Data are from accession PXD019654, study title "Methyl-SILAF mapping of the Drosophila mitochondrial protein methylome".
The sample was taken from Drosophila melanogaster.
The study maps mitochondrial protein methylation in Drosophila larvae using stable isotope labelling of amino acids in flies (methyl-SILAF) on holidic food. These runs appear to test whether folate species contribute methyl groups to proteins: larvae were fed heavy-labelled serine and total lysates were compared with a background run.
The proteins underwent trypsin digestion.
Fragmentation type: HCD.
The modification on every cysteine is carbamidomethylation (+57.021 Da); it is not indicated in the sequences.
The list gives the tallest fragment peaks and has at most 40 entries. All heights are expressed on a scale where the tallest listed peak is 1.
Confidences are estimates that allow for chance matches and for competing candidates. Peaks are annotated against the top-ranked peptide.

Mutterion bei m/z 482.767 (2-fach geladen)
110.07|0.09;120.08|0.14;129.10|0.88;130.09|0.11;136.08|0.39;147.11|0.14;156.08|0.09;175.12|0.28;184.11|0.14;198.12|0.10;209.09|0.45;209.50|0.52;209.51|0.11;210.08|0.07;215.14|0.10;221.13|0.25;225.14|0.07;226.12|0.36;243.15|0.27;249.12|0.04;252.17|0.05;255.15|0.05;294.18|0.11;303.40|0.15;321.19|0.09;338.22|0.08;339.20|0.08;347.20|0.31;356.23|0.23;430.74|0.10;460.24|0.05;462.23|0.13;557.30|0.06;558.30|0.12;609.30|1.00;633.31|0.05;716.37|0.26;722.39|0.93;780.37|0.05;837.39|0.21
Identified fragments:
609.30	y5
722.39	y6
226.12	b2-NH3
347.20	y3
175.12	y1
243.15	b2
356.23	b3
120.08	imm F
462.23	y4
339.20	b3-NH3
338.22	b3-H2O
225.14	b2-H2O
Top candidate: NKIFDTAR (prob. 95%)
Formula: C42H69N13O13; Monoisotopic mass: 963.5138 Da; Intensity explained: 44%; Bond coverage: 5 of 7; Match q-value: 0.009; Protein match: Trifunctional enzyme subunit alpha, mitochondrial (Mtpalpha, Q9V397); Location: 292-299; Measured neutral mass: 963.519 Da